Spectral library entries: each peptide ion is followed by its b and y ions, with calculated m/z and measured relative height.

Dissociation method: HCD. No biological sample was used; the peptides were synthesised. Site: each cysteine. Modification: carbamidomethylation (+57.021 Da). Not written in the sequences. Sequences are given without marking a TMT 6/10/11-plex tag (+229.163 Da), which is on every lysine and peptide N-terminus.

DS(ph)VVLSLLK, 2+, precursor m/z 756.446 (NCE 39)
345.197	969	b1
376.276	999	y1
489.360	539	y2
512.195	180	b2
584.351	150	y8^2+
602.444	270	y3
611.264	30	b3
689.476	649	y4
710.332	210	b4
802.560	500	y5
823.416	100	b5
901.628	310	y6
910.448	10	b6
1000.697	220	y7
1136.617	20	b8

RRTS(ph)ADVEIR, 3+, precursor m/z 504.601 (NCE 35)
175.119	310	y1
271.690	90	b2^2+
288.203	999	y2
386.271	20	b1
405.713	10	b4^2+
417.246	30	y3
498.745	250	b6^2+
516.314	260	y4
548.279	60	b7^2+
612.800	250	b8^2+
631.341	40	y5
669.342	30	b9^2+
702.378	60	y6

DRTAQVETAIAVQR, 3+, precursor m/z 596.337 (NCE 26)
175.119	519	y1
251.153	100	b2^2+
293.687	50	y5^2+
301.677	280	b3^2+
303.178	80	y2
337.195	150	b4^2+
345.197	100	b1
379.730	40	y7^2+
401.224	270	b5^2+
402.246	150	y3
450.759	240	b6^2+
473.283	310	y4
501.298	70	b2
515.280	999	b7^2+
565.804	320	b8^2+
586.367	250	y5
601.322	559	b9^2+
643.857	60	y12^2+
657.404	210	y6
657.864	380	b10^2+
693.383	619	b11^2+
721.907	80	y13^2+
742.917	280	b12^2+
758.452	310	y7
806.946	240	b13^2+
887.495	160	y8
986.563	40	y9

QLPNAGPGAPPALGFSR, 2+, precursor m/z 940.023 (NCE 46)
175.119	80	y1
262.151	20	y2
358.229	999	b1
409.219	10	y3
422.737	10	y8^2+
466.241	50	y4
471.313	240	b2
579.325	40	y5
650.362	20	y6
682.409	70	b4
747.415	50	y7
753.446	30	b5
810.467	50	b6
844.468	120	y8
915.505	10	y9
964.541	20	b8
972.526	10	y10
1035.578	10	b9
1069.579	30	y11
1126.600	30	y12
1408.733	30	y15

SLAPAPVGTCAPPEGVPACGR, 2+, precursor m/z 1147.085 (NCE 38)
175.119	80	y1
232.140	30	y2
317.202	519	b1
430.286	729	b2
501.323	999	b3
520.253	40	y10^2+
560.261	310	y5
598.376	120	b4
659.329	20	y6
669.413	350	b5
716.351	310	y7
845.393	20	y8
865.534	70	b7
942.446	90	y9
1039.499	440	y10
1110.536	90	y11
1183.634	40	b10
1254.671	50	b11
1270.567	70	y12
1371.614	20	y13
1428.636	100	y14
1624.757	110	y16
1792.847	90	y18

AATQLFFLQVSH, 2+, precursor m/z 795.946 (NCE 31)
156.077	939	y1
243.109	999	y2
301.207	80	b1
342.177	320	y3
372.244	80	b2
470.236	110	y4
473.292	80	b3
583.320	110	y5
601.351	300	b4
714.435	659	b5
730.388	60	y6
861.503	799	b6
877.457	30	y7
990.541	20	y8
1008.572	649	b7
1121.656	420	b8
1219.647	10	y10
1249.714	370	b9
1290.684	10	y11
1348.783	180	b10
1435.815	140	b11

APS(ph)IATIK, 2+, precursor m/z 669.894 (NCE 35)
301.207	999	b1
331.226	10	y4^2+
376.276	440	y1
398.260	50	b2
489.360	170	y2
519.794	10	y7^2+
590.407	200	y3
749.380	20	b5
774.529	110	y5
1038.580	30	y7

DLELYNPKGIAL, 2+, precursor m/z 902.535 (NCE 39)
203.139	10	y2
345.197	779	b1
458.281	280	b2
471.303	10	y7^2+
587.324	999	b3
700.408	529	b4
716.416	220	b8^2+
730.502	60	y5
744.927	340	b9^2+
801.469	160	b10^2+
827.555	490	y6
836.987	70	b11^2+
863.471	310	b5
941.598	100	y7
977.514	330	b6
1074.567	20	b7
1104.661	60	y8
1217.745	40	y9
1346.788	10	y10
1459.872	10	y11

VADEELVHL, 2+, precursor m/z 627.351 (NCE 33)
269.161	999	y2
329.239	60	b1
368.229	80	y3
400.276	30	b2
481.313	20	y4
515.303	150	b3
561.803	240	b8^2+
644.345	100	b4
739.398	20	y6
773.388	490	b5
886.472	729	b6
925.463	10	y8
985.540	709	b7

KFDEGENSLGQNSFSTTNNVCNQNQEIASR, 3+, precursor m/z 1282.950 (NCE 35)
175.119	285	y1
262.151	285	y2
294.218	48	b1^2+
333.188	619	y3
425.265	452	b3^2+
446.272	380	y4
489.787	119	b4^2+
530.263	48	y9^2+
575.315	309	y5
582.819	143	b6^2+
587.428	262	b1
639.840	285	b7^2+
683.356	619	b8^2+
703.373	238	y6
734.497	95	b2
739.898	238	b9^2+
768.409	285	b10^2+
817.416	380	y7
832.438	309	b11^2+
849.523	666	b3
889.460	380	b12^2+
932.976	214	b13^2+
945.475	238	y8
978.566	238	b4
1006.510	95	b14^2+
1035.588	71	b5
1059.518	404	y9
1164.630	214	b6
1219.548	999	y10
1265.117	48	b19^2+
1278.673	285	b7
1318.617	333	y11
1365.705	262	b8
1432.660	238	y12
1478.789	238	b9
1535.811	166	b10
1546.703	214	y13
1647.750	166	y14
1663.869	119	b11
1748.798	95	y15
1835.830	166	y16
1836.865	190	b29^2+
1864.944	48	b13